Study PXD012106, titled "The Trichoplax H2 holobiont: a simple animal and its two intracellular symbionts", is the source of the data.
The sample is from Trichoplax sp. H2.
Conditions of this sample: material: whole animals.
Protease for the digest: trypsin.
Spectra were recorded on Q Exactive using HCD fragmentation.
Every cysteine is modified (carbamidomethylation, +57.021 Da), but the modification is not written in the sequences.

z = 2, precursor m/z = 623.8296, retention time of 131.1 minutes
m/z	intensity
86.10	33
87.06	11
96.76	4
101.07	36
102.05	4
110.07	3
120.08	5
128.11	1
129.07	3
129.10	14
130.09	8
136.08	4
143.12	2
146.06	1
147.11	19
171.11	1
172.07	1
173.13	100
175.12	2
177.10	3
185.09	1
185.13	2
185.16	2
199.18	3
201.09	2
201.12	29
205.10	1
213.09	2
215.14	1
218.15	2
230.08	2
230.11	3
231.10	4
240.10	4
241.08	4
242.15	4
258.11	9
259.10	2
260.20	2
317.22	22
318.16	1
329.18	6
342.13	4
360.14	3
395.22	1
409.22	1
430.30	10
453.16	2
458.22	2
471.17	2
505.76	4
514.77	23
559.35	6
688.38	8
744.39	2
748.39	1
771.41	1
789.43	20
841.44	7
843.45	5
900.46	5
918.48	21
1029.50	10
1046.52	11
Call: SLQETEEIGLK (99%)
Modified residues: none; Molecular formula: C53H91N13O21; Error: -0.5 ppm; Bond coverage: 9 of 10; Order not fixed by the main ion series: S1-L2
Ions assigned:
y1 +K 147.11
y2 +L 260.20
y3 +G 317.22
y4 +I 430.30
y5 +E 559.35
y6 +E 688.38
y7 +T 789.43
y7^2 395.22
y8 +E 918.48
y9 +Q 1046.52
b2 +SL 201.12
b3 +Q 329.18
b4 +E 458.22
y1-H2O 129.10
y1-NH3 130.09
y8-H2O 900.46
y9-NH3 1029.50
y9-H2O^2 514.77
a2 173.13
IG-CO internal 143.12
IG internal 171.11
ET-H2O internal 213.09
QE-CO internal 230.11
ET internal 231.10
QE-H2O internal 240.10
LQ internal 242.15
QE internal 258.11
ETE-H2O internal 342.13
ETE internal 360.14
imm L/I 86.10
imm Q 101.07
imm E 102.05